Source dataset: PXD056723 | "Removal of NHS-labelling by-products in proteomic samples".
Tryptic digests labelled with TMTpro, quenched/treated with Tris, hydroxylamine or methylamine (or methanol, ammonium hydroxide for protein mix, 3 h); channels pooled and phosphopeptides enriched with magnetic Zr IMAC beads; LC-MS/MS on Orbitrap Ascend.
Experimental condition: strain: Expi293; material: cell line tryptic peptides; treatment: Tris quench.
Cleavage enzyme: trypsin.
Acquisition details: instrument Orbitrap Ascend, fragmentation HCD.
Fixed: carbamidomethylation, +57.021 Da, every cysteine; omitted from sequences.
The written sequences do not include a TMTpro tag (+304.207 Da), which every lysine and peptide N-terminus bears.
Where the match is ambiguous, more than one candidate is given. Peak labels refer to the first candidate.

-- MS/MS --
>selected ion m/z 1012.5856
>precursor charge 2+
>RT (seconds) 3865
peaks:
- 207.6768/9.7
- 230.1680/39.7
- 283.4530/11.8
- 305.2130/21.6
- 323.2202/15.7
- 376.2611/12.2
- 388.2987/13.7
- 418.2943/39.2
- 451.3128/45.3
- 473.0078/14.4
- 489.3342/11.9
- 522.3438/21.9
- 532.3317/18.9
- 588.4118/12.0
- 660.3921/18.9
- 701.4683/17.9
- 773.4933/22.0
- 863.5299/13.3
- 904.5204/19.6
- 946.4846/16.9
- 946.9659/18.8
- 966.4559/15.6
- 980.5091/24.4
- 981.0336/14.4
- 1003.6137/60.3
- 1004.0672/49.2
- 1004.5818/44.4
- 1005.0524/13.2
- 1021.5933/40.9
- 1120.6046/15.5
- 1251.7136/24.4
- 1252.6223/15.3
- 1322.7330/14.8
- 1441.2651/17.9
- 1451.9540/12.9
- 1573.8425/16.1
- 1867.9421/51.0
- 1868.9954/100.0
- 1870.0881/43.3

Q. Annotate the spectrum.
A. {"451.31": "y1+", "522.34": "y2+", "863.53": "y6+", "1021.59": "y8+", "1251.71": "y10+", "418.29": "b1+", "532.33": "b2+", "660.39": "b3+", "773.49": "b4+", "904.52": "b5+", "1573.84": "b13+", "1004.58": "y8-NH3+", "1004.07": "prec-NH3++", "305.21": "intact tag"}

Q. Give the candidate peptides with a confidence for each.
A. LNQIMVGTGNGLAK - near certain

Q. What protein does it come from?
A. WD repeat-containing protein 70 (WDR70, Q9NW82, Homo sapiens), residues 483 to 496; the same sequence is also encoded elsewhere (other genes: 1).

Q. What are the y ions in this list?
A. y1, y2, y6, y8 and y10.

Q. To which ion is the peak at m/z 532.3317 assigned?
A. The peak at m/z 532.3317 belongs to b2+, i.e. the first 2 residues (LN), charge 1+.

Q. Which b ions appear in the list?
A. b1, b2, b3, b4, b5 and b13.